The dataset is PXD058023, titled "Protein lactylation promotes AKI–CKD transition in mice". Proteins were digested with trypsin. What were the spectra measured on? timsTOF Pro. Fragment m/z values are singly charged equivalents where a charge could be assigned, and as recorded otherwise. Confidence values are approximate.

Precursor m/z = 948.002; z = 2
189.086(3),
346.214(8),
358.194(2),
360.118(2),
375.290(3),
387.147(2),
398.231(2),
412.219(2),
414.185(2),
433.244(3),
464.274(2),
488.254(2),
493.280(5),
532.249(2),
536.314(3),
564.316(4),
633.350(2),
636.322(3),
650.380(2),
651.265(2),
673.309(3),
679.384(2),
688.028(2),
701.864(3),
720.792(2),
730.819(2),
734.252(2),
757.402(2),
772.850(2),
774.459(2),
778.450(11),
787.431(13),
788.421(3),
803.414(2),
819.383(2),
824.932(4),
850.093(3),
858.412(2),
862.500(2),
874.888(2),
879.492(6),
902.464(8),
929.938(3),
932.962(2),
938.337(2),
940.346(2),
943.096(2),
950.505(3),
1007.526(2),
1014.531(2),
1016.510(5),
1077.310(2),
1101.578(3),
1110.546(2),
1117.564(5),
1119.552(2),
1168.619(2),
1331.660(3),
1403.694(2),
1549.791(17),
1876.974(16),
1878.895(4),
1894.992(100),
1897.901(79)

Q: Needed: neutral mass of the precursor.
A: Computed: 1893.989 Da. Method: (m/z − 1.00728) × 2.

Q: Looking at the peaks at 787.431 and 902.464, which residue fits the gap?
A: A difference of 115.033 is observed; it matches aspartate (D), residue mass 115.027.

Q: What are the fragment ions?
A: 1894.992 parent, 1549.791 y(13), 787.431 y(7), 778.450 b(6), 902.464 y(8), 346.214 b(3), 879.492 b(7), 1016.510 y(9), 1117.564 y(10), 493.280 b(4), 564.316 b(5), 824.932 y(14)++, 701.864 y(12)++, 433.244 int(FAK[hydroxyisobutyryl])

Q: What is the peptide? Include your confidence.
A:
  FVVFAK[hydroxyisobutyryl]TNDPVESSLR (prob. 90%)